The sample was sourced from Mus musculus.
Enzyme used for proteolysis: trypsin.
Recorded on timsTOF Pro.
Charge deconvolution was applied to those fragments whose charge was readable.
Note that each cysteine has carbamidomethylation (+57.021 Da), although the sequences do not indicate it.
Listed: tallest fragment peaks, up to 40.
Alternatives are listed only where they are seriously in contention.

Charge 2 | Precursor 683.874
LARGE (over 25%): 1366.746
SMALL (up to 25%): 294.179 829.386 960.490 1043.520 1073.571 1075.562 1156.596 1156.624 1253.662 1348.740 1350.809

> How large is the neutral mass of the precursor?
1365.733 Da. Working: subtract the proton mass 1.00728 from the m/z, then multiply by 2.

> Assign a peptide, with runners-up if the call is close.
LPIK[+86.0368]CFLDFK, probability 90%

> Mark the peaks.
- 1366.746: prec
- 1253.662: y9
- 1073.571: b8
- 829.386: y6
- 1043.520: y7
- 294.179: y2
- 1156.596: y8